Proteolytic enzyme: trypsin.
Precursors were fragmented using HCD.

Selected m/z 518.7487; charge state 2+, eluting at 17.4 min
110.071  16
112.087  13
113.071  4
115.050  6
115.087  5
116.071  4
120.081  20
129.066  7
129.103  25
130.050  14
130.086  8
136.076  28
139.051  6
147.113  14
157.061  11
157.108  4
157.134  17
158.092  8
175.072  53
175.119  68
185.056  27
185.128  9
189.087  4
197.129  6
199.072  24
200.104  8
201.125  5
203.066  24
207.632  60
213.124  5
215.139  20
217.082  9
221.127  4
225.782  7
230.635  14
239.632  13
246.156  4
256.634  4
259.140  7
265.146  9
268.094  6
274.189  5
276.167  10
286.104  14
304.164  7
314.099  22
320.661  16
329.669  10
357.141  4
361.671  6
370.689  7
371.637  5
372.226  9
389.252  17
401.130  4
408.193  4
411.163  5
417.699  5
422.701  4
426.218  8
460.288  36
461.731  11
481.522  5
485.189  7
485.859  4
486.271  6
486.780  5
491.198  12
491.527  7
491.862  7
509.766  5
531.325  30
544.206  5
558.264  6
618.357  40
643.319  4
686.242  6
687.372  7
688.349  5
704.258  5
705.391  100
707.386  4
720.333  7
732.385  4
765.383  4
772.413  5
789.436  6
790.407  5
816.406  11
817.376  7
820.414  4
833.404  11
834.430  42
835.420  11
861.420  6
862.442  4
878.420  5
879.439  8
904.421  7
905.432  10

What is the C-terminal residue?
Arginine (R)

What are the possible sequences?
1. DSESSAALTR: near certain, 99%

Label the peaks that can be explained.
- imm R-NH3, 112.09
- y1-H2O, 157.11
- internal-AL-CO, 157.13
- y1-NH3, 158.09
- a2, 175.07
- y1, 175.12
- b2-H2O, 185.06
- internal-AL, 185.13
- internal-SE-CO, 189.09
- internal-LT-H2O, 197.13
- internal-SE-H2O, 199.07
- b2, 203.07
- internal-LT, 215.14
- internal-SE, 217.08
- y2-NH3, 259.14
- y2, 276.17
- b3-H2O, 314.10
- y3-NH3, 372.23
- y3, 389.25
- b4-H2O, 401.13
- y4, 460.29
- y5, 531.33
- y6, 618.36
- y7-H2O, 687.37
- y7, 705.39
- y8, 834.43